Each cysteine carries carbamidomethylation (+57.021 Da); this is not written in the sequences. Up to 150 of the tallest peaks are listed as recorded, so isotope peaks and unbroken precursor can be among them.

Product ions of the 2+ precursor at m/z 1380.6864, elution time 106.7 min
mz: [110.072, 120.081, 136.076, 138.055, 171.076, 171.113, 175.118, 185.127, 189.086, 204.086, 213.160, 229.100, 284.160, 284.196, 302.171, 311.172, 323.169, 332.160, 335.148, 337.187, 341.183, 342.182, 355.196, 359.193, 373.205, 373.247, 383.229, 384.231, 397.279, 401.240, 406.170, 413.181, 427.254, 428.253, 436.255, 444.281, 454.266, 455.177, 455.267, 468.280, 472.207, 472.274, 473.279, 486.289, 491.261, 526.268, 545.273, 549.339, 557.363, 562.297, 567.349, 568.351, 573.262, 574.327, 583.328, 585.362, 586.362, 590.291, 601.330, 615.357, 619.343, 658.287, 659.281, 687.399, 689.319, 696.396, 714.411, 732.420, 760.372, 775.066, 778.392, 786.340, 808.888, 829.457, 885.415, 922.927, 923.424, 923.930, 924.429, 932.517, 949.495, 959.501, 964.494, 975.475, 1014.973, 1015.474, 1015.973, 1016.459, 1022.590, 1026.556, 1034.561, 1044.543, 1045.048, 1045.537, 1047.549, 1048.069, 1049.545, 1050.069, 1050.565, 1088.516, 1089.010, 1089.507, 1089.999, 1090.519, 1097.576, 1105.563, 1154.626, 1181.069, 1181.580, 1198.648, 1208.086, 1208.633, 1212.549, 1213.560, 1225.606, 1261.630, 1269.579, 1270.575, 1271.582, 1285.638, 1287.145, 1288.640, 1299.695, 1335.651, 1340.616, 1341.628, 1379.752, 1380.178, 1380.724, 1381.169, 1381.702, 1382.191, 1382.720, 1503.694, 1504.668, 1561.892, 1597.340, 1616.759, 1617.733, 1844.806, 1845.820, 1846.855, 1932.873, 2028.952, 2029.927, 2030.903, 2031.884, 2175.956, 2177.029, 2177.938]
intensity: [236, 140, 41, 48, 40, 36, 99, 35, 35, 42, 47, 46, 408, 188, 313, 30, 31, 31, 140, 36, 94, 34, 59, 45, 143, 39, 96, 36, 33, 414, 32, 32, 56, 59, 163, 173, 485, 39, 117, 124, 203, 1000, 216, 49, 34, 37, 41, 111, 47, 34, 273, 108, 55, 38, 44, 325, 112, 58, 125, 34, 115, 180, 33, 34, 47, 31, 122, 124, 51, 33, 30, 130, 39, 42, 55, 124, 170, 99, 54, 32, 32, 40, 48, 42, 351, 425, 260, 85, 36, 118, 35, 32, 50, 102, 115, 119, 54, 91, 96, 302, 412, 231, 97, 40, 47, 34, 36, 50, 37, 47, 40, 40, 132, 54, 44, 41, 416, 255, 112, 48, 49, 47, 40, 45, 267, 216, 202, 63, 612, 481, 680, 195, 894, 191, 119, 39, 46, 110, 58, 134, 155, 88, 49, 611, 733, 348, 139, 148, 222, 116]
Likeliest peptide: STIVAIFPSPMLYAGPTEVQWHCR, very high
Error: +0.7 ppm | Matched intensity: 54% | Backbone bonds with an ion: 18 of 23 | Source protein: Bifunctional 3'-phosphoadenosine 5'-phosphosulfate synthase 2 (PAPSS2, O95340) | Species: Homo sapiens | Measured neutral mass: 2759.358 Da | Order taken from the database: S1-T2, P8-S9, P10-M11, P16-E18
Peak assignments: 175.118 (y1 +R); 335.148 (y2 +C); 472.207 (y3 +H); 658.287 (y4 +W); 786.340 (y5 +Q); 885.415 (y6 +V); 1212.549 (y9 +PTE); 1269.579 (y10 +G); 1340.616 (y11 +A); 1503.694 (y12 +Y); 1616.759 (y13 +L); 808.888 (y13(2+)); 922.927 (y15(2+) +PM); 2028.952 (y17 +PS); 1014.973 (y17(2+)); 1088.516 (y18(2+) +F); 189.086 (b2 +ST); 302.171 (b3 +I); 401.240 (b4 +V); 472.274 (b5 +A); 585.362 (b6 +I); 732.420 (b7 +F); 455.177 (y3-NH3); 171.076 (b2-H2O); 284.160 (b3-H2O); 383.229 (b4-H2O); 454.266 (b5-H2O); 567.349 (b6-H2O); 714.411 (b7-H2O); 373.247 (a4); 444.281 (a5); 557.363 (a6); 171.113 (int VA); 185.127 (int AI); 213.160 (int IV); 229.100 (int PM); 284.196 (int IVA); 332.160 (int FPS); 342.182 (int PML); 397.279 (int IVAI); 526.268 (int PSPML); 110.072 (Imm-H); 120.081 (Imm-F); 136.076 (Imm-Y); 384.231 (b4-H2O M+1); 455.267 (b5-H2O M+1); 473.279 (b5 M+1); 568.351 (b6-H2O M+1); 586.362 (b6 M+1); 923.424 (y15(2+) M+1); 923.930 (y15(2+) M+2); 924.429 (y15(2+) M+3); 1015.474 (y17(2+) M+1); 1015.973 (y17(2+) M+2); 1089.010 (y18(2+) M+1); 1089.507 (y18(2+) M+2); 1213.560 (y9 M+1); 1270.575 (y10 M+1); 1271.582 (y10 M+2); 1341.628 (y11 M+1)

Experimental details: This one is from Homo sapiens. Sample conditions: material: cultured cells; method: SILAC triplex (light, medium, heavy), Q Exactive HCD DDA; mixed cell types: embryonic stem cells, embryonic stem cell-derived MSC, bone marrow-derived MSC; extract: cytosolic protein fraction; fraction: 7. The digesting enzyme was trypsin. Fragmentation: HCD.